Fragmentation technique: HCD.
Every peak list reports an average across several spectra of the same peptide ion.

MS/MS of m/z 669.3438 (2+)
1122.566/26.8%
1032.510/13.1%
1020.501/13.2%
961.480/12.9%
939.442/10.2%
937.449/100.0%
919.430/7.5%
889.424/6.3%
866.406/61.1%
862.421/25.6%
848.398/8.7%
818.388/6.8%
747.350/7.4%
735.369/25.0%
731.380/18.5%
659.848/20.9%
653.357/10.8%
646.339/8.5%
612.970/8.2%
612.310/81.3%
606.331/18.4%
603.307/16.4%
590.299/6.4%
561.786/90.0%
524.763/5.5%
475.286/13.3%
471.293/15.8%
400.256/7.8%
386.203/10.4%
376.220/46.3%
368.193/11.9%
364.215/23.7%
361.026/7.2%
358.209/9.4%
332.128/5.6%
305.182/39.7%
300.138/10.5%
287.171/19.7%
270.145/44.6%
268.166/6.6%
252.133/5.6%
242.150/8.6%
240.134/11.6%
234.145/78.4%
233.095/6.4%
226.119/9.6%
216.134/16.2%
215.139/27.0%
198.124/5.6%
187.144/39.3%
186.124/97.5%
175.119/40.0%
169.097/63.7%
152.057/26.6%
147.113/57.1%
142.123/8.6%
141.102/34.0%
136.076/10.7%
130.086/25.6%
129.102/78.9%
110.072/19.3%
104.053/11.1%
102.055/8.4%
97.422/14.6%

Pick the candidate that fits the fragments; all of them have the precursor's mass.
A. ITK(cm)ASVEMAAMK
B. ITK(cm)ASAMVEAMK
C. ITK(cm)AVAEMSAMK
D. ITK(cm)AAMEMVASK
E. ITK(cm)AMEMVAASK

Choice E, ITK(cm)AMEMVAASK. Totals of matched b and y ions: 4 for A, 4 for B, 5 for C, 6 for D and 11 for E.

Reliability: 0.99
Ion assignments: 147.113 y1; 234.145 y2; 305.182 y3; 376.220 y4; 475.286 y5; 606.331 y6; 735.369 y7; 368.193 y7++; 866.406 y8; 937.449 y9; 215.139 b2; 129.102 y1-H2O; 130.086 y1-NH3; 216.134 y2-H2O; 287.171 y3-H2O; 358.209 y4-H2O; 848.398 y8-H2O; 919.430 y9-H2O; 187.144 a2; 242.150 internal VAA; 332.128 internal AME; 102.055 E immonium; 104.053 M immonium